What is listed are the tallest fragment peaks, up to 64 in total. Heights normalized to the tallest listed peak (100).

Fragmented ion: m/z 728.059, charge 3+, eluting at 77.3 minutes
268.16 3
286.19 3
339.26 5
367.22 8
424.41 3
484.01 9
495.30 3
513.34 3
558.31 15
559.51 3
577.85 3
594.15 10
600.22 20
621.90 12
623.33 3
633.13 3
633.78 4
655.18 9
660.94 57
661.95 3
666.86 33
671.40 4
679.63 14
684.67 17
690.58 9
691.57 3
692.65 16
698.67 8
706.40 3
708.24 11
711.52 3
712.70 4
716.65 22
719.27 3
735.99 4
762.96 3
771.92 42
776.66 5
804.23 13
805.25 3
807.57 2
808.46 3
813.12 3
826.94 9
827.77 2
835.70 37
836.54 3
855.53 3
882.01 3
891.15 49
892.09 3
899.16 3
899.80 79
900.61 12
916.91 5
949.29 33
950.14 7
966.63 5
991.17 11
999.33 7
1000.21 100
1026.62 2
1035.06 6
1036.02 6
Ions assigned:
m/z 268.16: b3-H2O
m/z 286.19: b3
m/z 367.22: b4-H2O
m/z 484.01: y9 2+
m/z 495.30: b5-H2O
m/z 513.34: b5
m/z 558.31: y5
m/z 559.51: y5 13C
m/z 600.22: y16 3+ or b11-H2O 2+
m/z 621.90: y11 2+
m/z 623.33: b6-H2O
m/z 666.86: y18 3+
m/z 671.40: y6
m/z 679.63: y12 2+
m/z 690.58: y19 3+
m/z 698.67: b19 3+
m/z 735.99: y13 2+
m/z 813.12: b15 2+
m/z 835.70: y15 2+
m/z 899.80: y16 2+
m/z 949.29: y17 2+
m/z 966.63: y9
m/z 1035.06: y19 2+
Match: IATVQQAIDYISAHLPKQDA
Match probability: 99%
Formula: C97H156N26O31
Bond coverage: 12 of 19
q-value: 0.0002
Source protein: Acyl carrier protein (acpP, A0A1E7YRR4)
Species: Acidithiobacillus caldus
Residues whose order the peaks leave open: Q6-A7, Y10-I11, S12-H14, P16-D19

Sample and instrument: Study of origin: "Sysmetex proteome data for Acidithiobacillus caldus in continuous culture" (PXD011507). Material from Acidithiobacillus caldus was analysed. Recorded for this sample: strain: DSM 8584; genome: GCF_000175575.2; setting: axenic continuous culture, 38 °C; medium: Mackintosh basal salt medium with 5 mM potassium tetrathionate, pH 2.0. The peptides come from proteins digested with trypsin. MS instrument: LTQ Orbitrap Elite | fragmentation: CID. The fragment scans are low resolution (about ±0.5 m/z).